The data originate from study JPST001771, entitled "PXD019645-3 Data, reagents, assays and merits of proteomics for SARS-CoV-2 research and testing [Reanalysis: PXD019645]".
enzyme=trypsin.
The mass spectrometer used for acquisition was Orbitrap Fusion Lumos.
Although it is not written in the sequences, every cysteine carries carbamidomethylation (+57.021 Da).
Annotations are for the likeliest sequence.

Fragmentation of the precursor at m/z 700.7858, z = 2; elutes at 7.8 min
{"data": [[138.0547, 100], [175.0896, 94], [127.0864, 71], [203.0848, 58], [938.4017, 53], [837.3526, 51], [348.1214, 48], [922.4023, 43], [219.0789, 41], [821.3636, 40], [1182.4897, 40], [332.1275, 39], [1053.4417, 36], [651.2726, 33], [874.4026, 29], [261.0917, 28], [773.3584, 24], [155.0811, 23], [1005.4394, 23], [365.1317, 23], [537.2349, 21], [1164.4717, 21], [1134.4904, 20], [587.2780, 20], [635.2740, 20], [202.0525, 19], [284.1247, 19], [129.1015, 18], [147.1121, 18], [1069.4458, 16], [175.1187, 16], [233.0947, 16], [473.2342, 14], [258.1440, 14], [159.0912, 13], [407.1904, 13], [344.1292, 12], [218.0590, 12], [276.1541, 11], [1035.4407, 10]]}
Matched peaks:
y1 +K 147.1121
y2 +E 276.1541
y3 +M 407.1904
y5 +NN 635.2740
y6 +W 821.3636
y7 +T 922.4023
y8 +M 1053.4417
y9 +E 1182.4897
b2 +AM[Oxidation] 219.0789
b3 +E 348.1214
y1-H2O 129.1015
y2-H2O 258.1440
y8-H2O 1035.4407
y9-H2O 1164.4717
b2-CH4SO 155.0811
b3-CH4SO 284.1247
immonium W 159.0912
Interpretation: AM[Oxidation]EMTWNNMEK
Probability: 0.99
Modified residues: oxidation on M2
Molecular formula: C57H89N15O20S3
Theoretical neutral mass: 1399.5570 Da
Precursor error: +0.0 ppm
Intensity explained: 35%